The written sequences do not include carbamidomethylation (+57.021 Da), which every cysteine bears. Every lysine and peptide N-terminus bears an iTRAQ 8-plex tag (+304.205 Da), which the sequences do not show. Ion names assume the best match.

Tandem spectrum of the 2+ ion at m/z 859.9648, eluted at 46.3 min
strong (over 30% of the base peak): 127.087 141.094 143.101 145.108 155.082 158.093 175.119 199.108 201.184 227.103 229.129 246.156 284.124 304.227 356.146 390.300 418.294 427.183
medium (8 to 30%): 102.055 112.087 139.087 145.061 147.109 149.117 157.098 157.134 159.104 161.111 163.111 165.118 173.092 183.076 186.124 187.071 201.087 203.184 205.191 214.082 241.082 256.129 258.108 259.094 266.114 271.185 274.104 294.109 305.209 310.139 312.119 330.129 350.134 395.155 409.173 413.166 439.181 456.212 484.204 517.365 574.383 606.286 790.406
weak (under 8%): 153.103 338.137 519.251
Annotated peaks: y(1) +R (175.119); y(2) +A (246.156); y(5) +SGE (519.251); y(6) +S (606.286); y(8) +AL (790.406); b(1) +L (418.294); b(2) +V (517.365); b(3) +G (574.383); y(1)-NH3 (158.093); y(2)-NH3 (229.129); a(1) (390.300); int. GEA (258.108); int. GPE-H2O (266.114); int. SGE (274.104); int. GPE (284.124); int. EEA-H2O (312.119); int. EEA (330.129); int. PEE-H2O (338.137); int. PEE (356.146); int. GPEE (413.166); int. PEEA (427.183); imm. E (102.055); imm. R-NH3 (112.087); whole tag (305.209)
Match: LVGPEEALSSGEAR 99%
Modified residues: only the fixed ones; Formula: C66[13C]7H123N20[15N]O26; Calculated mass: 1717.9153 Da; Mass error: -0.2 ppm; Bonds covered: 8 of 13; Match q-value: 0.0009

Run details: The sample originates from Rattus rattus. Experimental condition: material: INS-1E insulinoma cells; strain: INS-1E. Proteolysis was carried out with trypsin. How were the spectra acquired? On LTQ Orbitrap Velos, using HCD.